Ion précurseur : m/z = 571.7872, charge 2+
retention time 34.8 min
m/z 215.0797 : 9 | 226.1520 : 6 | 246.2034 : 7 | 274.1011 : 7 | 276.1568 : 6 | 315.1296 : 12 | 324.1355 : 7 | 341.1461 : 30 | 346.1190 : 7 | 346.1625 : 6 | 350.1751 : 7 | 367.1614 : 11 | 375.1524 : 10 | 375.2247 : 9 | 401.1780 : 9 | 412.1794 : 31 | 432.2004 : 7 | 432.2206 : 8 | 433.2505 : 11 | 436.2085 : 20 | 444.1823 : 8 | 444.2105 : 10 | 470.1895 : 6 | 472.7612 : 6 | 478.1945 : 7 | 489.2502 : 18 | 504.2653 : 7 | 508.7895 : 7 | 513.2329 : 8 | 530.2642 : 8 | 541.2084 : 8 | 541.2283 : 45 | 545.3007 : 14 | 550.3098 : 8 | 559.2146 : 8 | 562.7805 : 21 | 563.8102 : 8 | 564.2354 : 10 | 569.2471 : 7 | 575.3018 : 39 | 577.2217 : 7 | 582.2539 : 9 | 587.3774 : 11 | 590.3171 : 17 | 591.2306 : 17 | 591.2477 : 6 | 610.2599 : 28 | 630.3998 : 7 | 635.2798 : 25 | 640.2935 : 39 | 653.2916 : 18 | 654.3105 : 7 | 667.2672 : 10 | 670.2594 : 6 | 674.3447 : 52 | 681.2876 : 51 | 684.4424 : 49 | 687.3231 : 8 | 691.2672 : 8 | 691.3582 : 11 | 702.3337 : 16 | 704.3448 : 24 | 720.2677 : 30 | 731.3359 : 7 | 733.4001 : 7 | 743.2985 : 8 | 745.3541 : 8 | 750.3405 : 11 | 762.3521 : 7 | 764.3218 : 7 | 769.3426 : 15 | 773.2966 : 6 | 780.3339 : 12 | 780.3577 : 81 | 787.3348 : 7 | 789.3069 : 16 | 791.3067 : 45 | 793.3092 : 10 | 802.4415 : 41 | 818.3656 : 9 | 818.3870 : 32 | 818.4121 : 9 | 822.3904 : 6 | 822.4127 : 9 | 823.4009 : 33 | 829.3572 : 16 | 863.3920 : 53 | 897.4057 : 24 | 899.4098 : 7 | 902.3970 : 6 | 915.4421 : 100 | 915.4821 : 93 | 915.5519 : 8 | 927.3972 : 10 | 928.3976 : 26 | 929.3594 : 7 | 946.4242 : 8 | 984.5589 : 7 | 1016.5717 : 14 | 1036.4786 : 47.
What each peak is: y2 = 276.16; y3 = 375.22; y4 = 504.27; y5 = 575.30; y6 = 704.34; y7 = 818.39; y8 = 915.44; y6-NH3 = 687.32; b7-H2O = 750.34; p-H2O^2 = 562.78
Candidate: QVPNEAEVEK
Certainty: firm, 99%
Close rivals: none
Mods: none
Chemical formula: C48H79N13O19
Calculated monoisotopic mass: 1141.5615 Da
Mass error: -1.5 ppm
Bond coverage: 7 of 9
Protein's organism: Schizosaccharomyces pombe
Precursor neutral mass: 1141.560 Da
Stretches of unproven order: Q1-V2, E9-K10

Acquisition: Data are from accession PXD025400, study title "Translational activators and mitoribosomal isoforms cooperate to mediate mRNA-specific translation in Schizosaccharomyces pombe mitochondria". The sample derives from Schizosaccharomyces pombe 927. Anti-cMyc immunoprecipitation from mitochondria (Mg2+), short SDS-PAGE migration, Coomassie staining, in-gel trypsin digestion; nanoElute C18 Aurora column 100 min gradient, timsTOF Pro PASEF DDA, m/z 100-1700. Recorded for this sample: material: mitochondria; extract: anti-cMyc immunoprecipitate. The peptides result from digestion with trypsin. Instrument used: timsTOF Pro.